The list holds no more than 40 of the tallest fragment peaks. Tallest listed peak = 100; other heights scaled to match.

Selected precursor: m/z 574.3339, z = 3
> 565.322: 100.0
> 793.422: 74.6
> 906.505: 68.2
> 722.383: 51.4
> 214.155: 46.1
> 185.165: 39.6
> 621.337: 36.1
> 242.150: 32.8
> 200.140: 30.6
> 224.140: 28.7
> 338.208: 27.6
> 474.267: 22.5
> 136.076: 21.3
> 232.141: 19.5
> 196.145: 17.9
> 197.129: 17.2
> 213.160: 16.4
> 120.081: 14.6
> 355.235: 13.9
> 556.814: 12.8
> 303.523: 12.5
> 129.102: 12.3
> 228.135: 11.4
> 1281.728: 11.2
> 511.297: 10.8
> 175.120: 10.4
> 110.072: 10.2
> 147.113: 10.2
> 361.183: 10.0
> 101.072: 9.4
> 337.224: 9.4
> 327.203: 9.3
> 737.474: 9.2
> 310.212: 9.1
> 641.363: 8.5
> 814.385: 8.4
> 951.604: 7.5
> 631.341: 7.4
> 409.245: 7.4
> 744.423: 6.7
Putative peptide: IVNISDQTLLIHLGGK
Certainty: 0.90
Calculated monoisotopic mass: 1719.9883 Da
Explained intensity: 18%
Bond coverage: 7 of 15
Fragment assignments: y1 147.113, y5 511.297, y7 737.474, y9 951.604, y12 1281.728, y12(2+) 641.363, b2 213.160, b3 327.203, y1-H2O 129.102, a2 185.165, imm. Q 101.072, imm. H 110.072

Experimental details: Source species: Cohnella sp. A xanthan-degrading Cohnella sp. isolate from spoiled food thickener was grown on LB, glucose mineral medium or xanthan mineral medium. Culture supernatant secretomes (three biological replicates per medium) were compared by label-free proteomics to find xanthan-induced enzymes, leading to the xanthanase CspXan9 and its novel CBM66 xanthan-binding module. Sample details: strain: 56 VKM B-36720; genome: JAZDQE000000000; material: culture supernatant (secretome); extract: in-gel tryptic digest. Proteolysis was carried out with trypsin. Precursors were fragmented using HCD; instrument: Q Exactive HF.